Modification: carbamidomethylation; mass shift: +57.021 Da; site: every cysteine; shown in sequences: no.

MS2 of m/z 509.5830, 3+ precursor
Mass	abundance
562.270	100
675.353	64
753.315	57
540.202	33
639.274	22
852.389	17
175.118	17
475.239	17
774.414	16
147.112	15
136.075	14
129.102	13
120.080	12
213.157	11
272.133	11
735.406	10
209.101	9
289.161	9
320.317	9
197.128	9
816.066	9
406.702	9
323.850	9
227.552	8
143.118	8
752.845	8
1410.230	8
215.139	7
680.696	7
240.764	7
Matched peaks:
175.118 y1 +R
289.161 y2 +N
475.239 y3 +W
562.270 y4 +S
675.353 y5 +I
774.414 y6 +V
209.101 b2 +AH
540.202 b5 +ESD
639.274 b6 +V
753.315 b7 +N
852.389 b8 +V
272.133 y2-NH3
213.157 int(VI)
Call: AHESDVNVISWNR (prob. 99%)
PTMs: none
Elemental formula: C65H99N21O22
Share of listed intensity explained: 70%
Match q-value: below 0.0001
Source protein: Glutamate-rich WD repeat-containing protein 1 (grwd-1, Q9N393)
Protein positions: 320-332
Taxon: Caenorhabditis elegans
Neutral mass: 1525.727 Da
Stretches of unproven order: A1-H2, E3-D5

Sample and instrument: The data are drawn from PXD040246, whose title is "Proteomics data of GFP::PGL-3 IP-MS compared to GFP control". This one is from Caenorhabditis elegans. Sample details: material: embryos; treatment: heat stress (26 °C); extract: GFP-Trap immunoprecipitation. Digestion was done with trypsin. Instrument: Orbitrap Exploris 480, HCD.